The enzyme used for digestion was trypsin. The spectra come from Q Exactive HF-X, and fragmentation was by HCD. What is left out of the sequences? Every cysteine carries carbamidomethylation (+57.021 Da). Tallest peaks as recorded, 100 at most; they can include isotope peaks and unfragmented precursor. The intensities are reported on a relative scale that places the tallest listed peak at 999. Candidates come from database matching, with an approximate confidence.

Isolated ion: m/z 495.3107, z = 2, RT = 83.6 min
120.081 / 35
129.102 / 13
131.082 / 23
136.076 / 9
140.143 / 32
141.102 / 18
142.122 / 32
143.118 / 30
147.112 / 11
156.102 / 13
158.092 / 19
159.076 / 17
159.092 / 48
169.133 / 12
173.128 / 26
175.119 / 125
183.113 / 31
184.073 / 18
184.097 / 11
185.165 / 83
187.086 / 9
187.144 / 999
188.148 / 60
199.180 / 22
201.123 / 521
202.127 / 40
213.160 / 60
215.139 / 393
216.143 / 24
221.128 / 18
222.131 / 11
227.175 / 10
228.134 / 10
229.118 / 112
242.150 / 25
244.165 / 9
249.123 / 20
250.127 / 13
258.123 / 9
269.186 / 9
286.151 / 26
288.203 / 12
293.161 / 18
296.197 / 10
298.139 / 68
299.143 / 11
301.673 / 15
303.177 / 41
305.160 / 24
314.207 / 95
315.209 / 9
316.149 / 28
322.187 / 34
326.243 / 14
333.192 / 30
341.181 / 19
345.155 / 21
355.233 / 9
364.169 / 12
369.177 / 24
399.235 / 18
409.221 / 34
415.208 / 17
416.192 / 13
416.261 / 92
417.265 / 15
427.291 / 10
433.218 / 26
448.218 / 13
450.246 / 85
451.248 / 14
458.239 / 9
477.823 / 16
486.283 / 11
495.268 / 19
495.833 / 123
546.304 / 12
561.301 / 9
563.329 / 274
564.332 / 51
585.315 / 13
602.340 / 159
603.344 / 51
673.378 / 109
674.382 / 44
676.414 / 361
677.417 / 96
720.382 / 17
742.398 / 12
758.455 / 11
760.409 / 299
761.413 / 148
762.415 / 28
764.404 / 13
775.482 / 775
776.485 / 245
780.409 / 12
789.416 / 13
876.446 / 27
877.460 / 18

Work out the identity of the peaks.
120.081 -> Imm-F, 158.092 -> y1-NH3, 175.119 -> y1, 185.165 -> internal IV-CO, 187.144 -> a2, 188.148 -> a2 isotope, 199.180 -> internal LI-CO, 213.160 -> internal IV, 215.139 -> b2, 216.143 -> b2 isotope, 227.175 -> internal LI, 242.150 -> internal IQ, 296.197 -> b3-H2O, 305.160 -> y2-NH3, 314.207 -> b3, 315.209 -> b3 isotope, 322.187 -> y2, 326.243 -> internal IVL, 355.233 -> internal LIQ, 427.291 -> b4, 433.218 -> y3-NH3, 450.246 -> y3, 451.248 -> y3 isotope, 546.304 -> y4-NH3, 563.329 -> y4, 564.332 -> y4 isotope, 676.414 -> y5, 677.417 -> y5 isotope, 758.455 -> y6-NH3, 775.482 -> y6, 776.485 -> y6 isotope

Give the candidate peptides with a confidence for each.
TIVLIQFR (confidence 99%)
Probably mixed in: DLSAWLQR (2+, m/z 494.76): 229.118 -> b2, 303.177 -> y2, 316.149 -> b3, 416.261 -> y3, 602.340 -> y4, 673.378 -> y5, 760.409 -> y6